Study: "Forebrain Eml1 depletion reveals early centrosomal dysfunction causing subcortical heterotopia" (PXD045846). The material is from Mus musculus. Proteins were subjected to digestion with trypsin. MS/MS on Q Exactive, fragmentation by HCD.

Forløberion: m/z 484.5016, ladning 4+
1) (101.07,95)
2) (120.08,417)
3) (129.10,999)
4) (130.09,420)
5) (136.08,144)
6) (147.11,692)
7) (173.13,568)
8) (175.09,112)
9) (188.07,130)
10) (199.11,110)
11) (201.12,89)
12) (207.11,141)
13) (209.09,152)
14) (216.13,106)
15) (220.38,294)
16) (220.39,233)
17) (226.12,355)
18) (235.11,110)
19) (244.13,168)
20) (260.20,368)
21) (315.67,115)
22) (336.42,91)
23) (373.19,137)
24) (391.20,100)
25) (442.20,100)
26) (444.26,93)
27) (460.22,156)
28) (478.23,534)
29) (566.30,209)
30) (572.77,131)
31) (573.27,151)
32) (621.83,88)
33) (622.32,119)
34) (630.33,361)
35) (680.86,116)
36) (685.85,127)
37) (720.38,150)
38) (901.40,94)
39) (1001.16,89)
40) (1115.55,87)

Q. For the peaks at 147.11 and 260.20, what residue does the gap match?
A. The spacing of 113.09 matches leucine or isoleucine (L/I), whose residue mass is 113.08.

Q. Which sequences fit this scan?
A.
- DKFSPTQDRPESSTVLK | high

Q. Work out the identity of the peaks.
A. 147.11 [y1+], 260.20 [y2+], 566.30 [y10++], 630.33 [y11++], 680.86 [y12++], 244.13 [b2+], 391.20 [b3+], 478.23 [b4+], 129.10 [y1-H2O+], 130.09 [y1-NH3+], 720.38 [y13-H2O++], 226.12 [b2-H2O+], 373.19 [b3-H2O+], 901.40 [b8-H2O+], 216.13 [a2+], 173.13 [int TV-CO], 199.11 [int PT], 201.12 [int TV], 207.11 [int FS-CO], 235.11 [int FS], 101.07 [imm(Q)], 120.08 [imm(F)]

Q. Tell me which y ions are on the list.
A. y1, y2, y10, y11 and y12.

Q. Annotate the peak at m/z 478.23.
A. m/z 478.23, ion b4+, the first 4 residues (DKFS), charge 1+.

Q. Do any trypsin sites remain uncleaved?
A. 1 altogether: after K2.